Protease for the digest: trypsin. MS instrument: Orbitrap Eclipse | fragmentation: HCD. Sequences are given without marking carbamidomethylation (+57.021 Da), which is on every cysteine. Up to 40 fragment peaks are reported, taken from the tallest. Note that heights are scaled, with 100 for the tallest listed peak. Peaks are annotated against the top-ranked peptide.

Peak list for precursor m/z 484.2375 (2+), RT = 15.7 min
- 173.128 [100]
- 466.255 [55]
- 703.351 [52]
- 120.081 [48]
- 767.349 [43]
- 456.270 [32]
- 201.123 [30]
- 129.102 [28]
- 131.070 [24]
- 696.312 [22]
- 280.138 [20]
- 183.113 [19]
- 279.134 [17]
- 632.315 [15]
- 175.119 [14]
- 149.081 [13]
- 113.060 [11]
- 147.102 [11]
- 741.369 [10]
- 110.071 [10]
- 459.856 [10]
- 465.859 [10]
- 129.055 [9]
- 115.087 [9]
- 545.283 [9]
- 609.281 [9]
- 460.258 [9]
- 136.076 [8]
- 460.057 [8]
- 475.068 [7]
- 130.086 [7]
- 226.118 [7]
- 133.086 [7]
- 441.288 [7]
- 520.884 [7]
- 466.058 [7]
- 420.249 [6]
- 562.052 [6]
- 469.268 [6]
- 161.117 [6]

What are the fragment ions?
y1+ (175.119) | y4+ (609.281) | y5+ (696.312) | y6+ (767.349) | b2+ (201.123) | y4-CH4SO+ (545.283) | y5-CH4SO+ (632.315) | y6-CH4SO+ (703.351) | b2-H2O+ (183.113) | a2+ (173.128)

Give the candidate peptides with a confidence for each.
SLASWM(ox)TR [98%]

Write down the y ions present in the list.
y1, y4, y5 and y6.

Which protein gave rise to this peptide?
Proteasome subunit beta type-4 (Prosbeta7, Q9VNA5), residues 136 to 143.